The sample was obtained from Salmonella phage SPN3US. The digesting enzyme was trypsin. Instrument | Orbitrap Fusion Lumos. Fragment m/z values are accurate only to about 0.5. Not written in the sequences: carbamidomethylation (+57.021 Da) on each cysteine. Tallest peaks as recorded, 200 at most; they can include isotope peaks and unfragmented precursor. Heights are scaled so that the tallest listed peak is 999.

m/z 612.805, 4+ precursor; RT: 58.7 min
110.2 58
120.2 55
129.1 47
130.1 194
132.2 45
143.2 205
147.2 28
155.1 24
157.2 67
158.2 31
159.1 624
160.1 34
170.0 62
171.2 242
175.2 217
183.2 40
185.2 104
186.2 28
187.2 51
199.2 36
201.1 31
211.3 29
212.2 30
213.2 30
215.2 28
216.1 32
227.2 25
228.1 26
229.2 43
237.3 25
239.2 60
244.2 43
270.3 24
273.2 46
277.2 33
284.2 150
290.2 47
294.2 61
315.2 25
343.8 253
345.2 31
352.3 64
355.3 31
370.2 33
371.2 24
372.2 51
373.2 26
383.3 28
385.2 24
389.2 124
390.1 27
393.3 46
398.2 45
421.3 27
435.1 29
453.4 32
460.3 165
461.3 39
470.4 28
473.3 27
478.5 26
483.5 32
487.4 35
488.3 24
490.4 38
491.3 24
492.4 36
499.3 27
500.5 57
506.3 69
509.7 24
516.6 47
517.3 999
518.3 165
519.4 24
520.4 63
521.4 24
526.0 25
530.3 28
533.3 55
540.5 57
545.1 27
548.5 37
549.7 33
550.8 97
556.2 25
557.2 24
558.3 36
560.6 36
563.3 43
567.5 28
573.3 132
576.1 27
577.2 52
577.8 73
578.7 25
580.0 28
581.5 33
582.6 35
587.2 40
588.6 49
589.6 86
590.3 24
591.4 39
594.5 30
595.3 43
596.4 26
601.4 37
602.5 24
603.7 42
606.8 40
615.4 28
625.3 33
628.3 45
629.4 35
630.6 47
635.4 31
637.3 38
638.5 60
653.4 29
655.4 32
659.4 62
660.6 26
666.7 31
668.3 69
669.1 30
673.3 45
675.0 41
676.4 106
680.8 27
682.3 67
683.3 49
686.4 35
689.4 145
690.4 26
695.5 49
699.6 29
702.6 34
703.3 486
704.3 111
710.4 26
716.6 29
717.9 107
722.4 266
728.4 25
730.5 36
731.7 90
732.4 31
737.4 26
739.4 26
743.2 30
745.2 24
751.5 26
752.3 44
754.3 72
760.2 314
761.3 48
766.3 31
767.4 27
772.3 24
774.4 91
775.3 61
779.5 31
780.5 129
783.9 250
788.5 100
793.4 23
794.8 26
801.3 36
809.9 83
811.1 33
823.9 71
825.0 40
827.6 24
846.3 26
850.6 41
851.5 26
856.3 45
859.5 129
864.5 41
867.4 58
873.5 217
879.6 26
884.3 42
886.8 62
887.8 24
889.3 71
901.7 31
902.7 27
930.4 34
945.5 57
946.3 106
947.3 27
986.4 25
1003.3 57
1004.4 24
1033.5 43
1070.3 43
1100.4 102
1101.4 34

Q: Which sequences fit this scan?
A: {"VAIVHRPGDKDCPGGWWGAVDR": 0.99}

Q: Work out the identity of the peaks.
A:
  143.2 a2
  159.1 Imm-W
  171.2 b2
  175.2 y1
  284.2 b3
  383.3 b4
  389.2 y3
  390.1 y3 13C
  460.3 y4
  461.3 y4 13C
  517.3 y5
  518.3 y5 13C
  550.8 y10^2
  676.4 b6
  689.4 y18^3
  703.3 y6
  704.3 y6 13C
  722.4 y19^3
  760.2 y20^3
  780.5 b15^2
  783.9 y21^3
  809.9 y14^2
  873.5 b16^2
  946.3 y8
  947.3 y8 13C
  1100.4 y10
  1101.4 y10 13C

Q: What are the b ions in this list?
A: b2, b3, b4, b6, b15 and b16.

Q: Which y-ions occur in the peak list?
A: y1, y3, y4, y5, y6, y8, y10, y14, y18, y19, y20 and y21.

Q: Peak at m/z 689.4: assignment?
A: The peak at m/z 689.4 is the ion y18^3, which here means the last 18 residues (HRPGDKDCPGGWWGAVDR), charge 3+.